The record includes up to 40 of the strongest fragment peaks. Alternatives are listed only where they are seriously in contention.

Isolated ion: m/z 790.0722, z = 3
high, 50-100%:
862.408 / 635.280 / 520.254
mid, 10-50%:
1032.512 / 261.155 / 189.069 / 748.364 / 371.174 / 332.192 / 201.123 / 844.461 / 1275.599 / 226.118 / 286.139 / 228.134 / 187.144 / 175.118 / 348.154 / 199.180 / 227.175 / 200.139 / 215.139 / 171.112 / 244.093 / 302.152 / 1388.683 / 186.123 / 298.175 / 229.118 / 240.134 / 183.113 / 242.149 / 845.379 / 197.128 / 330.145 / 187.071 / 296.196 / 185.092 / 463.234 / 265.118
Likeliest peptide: GMLSLYTTILGDAGINIDGMANK
Confidence in the match: high, 99%
Theoretical neutral mass: 2367.1814 Da
Intensity explained: 82%
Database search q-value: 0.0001
Observed mass: 2367.195 Da
Peaks accounted for:
  261.155 y(2) +NK
  332.192 y(3) +A
  463.234 y(4) +M
  520.254 y(5) +G
  635.280 y(6) +D
  748.364 y(7) +I
  862.408 y(8) +N
  1032.512 y(10) +GI
  1275.599 y(13) +GDA
  1388.683 y(14) +L
  189.069 b(2) +GM
  302.152 b(3) +L
  845.379 y(8)-NH3
  371.174 b(4)-H2O
  171.112 internal-LG
  183.113 internal-LS-H2O
  187.071 internal-DA
  187.144 internal-TI-CO
  197.128 internal-TI-H2O
  199.180 internal-IL-CO
  200.139 internal-IN-CO
  201.123 internal-LS
  215.139 internal-TI
  227.175 internal-IL
  228.134 internal-IN
  229.118 internal-ID
  242.149 internal-AGI
  244.093 internal-GDA
  265.118 internal-YT
  286.139 internal-LGD

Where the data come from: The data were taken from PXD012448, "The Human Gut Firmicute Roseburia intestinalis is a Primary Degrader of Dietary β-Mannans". The sample was obtained from Roseburia intestinalis L1-82. Experimental condition: strain: L1-82; genome: PRJNA30005; medium: YCFA with 0.5% glucose; time: mid-exponential phase. The digesting enzyme was trypsin. The instrument in this experiment was Q Exactive; ions were fragmented by HCD.